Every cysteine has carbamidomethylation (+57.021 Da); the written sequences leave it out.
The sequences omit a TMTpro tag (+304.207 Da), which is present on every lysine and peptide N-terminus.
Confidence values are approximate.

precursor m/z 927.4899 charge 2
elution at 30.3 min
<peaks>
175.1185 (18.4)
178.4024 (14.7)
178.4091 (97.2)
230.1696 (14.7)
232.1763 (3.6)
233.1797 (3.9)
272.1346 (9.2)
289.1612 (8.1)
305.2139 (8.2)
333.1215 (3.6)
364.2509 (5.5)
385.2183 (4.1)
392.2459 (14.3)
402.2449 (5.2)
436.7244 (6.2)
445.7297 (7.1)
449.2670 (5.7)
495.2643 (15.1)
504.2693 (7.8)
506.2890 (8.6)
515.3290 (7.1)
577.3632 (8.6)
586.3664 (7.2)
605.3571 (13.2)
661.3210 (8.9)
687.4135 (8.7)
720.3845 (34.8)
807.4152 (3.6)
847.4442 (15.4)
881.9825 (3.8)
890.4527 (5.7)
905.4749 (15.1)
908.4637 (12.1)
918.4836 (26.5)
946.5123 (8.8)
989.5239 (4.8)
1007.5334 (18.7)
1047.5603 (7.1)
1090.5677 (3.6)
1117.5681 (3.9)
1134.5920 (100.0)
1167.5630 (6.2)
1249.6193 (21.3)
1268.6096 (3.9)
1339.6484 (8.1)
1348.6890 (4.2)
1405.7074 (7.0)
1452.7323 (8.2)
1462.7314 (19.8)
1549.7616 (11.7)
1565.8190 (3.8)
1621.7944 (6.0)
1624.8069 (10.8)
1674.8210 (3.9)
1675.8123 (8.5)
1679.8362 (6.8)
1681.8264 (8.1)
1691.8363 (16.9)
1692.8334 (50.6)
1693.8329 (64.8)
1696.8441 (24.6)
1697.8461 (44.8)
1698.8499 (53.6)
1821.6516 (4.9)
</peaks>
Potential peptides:
* SGGVDSTVCTALLNR (99%)
Mods: only the fixed ones; Formula: C70[13C]7H133N21[15N]2O27S; Calculated monoisotopic mass: 1852.9638 Da; Mass error: +0.8 ppm; Matched intensity: 47%; Bonds covered: 14 of 14; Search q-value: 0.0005; Protein match: GMP synthase [glutamine-hydrolyzing] (GMPS, P49915); Residues: 244-258; Peptide ends: one end was not made by the enzyme
Assigned peaks: y1 (175.1185) | y2-NH3 (272.1346) | y2 (289.1612) | tag ion (305.2139) | int CTA (333.1215) | a1 (364.2509) | y3-NH3 (385.2183) | b1 (392.2459) | y3 (402.2449) | b2 (449.2670) | b3 (506.2890) | y4 (515.3290) | a4 (577.3632) | y5 (586.3664) | b4 (605.3571) | y6 (687.4135) | b5 (720.3845) | b6 (807.4152) | y7 (847.4442) | b7-H2O (890.4527) | b7 (908.4637) | parent-H2O++ (918.4836) | y8 (946.5123) | b8-H2O (989.5239) | b8 (1007.5334) | y9 (1047.5603) | y10-NH3 (1117.5681) | y10 (1134.5920) | b9 (1167.5630) | y11 (1249.6193) | b10 (1268.6096) | b11 (1339.6484) | y12 (1348.6890) | y13 (1405.7074) | b12 (1452.7323) | y14 (1462.7314) | b13 (1565.8190)

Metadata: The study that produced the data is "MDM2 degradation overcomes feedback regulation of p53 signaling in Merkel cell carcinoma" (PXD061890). organism=Homo sapiens. The enzyme used for digestion was trypsin. Spectra were acquired by HCD fragmentation; the instrument was Orbitrap Fusion Lumos.